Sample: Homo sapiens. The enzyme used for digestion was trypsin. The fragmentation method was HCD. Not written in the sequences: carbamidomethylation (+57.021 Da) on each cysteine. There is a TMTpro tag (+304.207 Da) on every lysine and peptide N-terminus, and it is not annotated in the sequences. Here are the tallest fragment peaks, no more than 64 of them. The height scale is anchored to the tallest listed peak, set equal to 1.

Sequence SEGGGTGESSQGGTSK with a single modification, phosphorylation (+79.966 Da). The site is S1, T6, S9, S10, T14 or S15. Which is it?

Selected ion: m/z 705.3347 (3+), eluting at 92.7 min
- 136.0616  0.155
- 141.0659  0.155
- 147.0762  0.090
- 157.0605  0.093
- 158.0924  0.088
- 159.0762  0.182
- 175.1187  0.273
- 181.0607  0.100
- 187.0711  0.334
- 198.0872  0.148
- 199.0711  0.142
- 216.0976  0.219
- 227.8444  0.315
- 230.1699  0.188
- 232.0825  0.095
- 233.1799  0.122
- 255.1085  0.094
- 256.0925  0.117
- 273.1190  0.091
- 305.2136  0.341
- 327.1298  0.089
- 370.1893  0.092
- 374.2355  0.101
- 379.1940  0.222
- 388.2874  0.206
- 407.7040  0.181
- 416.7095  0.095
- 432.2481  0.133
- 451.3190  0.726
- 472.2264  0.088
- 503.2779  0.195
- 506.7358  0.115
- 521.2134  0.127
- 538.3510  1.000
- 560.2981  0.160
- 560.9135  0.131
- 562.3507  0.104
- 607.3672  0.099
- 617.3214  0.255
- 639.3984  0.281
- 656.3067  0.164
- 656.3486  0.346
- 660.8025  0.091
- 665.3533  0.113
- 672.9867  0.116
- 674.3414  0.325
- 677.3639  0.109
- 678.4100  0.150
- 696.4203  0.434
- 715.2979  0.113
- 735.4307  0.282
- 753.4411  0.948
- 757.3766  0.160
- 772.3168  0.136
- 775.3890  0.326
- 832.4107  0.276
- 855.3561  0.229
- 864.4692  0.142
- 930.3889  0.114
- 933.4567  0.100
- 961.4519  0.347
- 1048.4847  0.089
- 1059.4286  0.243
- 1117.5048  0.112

S1 fits b4 at 715.2979, y14 2+ at 757.3766 and b5 at 772.3168; the alternative, T6, fails to. A modification at S1 accounts for y14 2+ at 757.3766, b5 at 772.3168 and b8 at 1059.4286, whereas one at S9 does not. With the modification on S1 there is a fit to y14 2+ at 757.3766, b5 at 772.3168 and b8 at 1059.4286; with it on S10 there is not. Assigned site S1: S(ph)EGGGTGESSQGGTSK.

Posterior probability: 0.99
Peak identities: 141.07 int(GT-H2O) | 159.08 int(GT) | 187.07 int(EG) | 198.09 int(SQ-H2O) | 216.10 int(SQ) | 255.11 int(SQG-H2O) | 273.12 int(SQG) | 305.21 whole tag | 432.25 y6-H2O 2+ | 451.32 y1 | 503.28 b2-H3PO4 | 538.35 y2 | 560.30 b3-H3PO4 | 617.32 b4-H3PO4 | 639.40 y3 | 674.34 b5-H3PO4 | 678.41 y4-H2O | 696.42 y4 | 715.30 b4 | 735.43 y5-H2O | 753.44 y5 | 757.38 y14 2+ | 772.32 b5 | 775.39 b6-H3PO4 | 832.41 b7-H3PO4 | 855.36 b6-H2O | 864.47 y6-NH3 | 930.39 b7 | 961.45 b8-H3PO4 | 1048.48 b9-H3PO4 | 1059.43 b8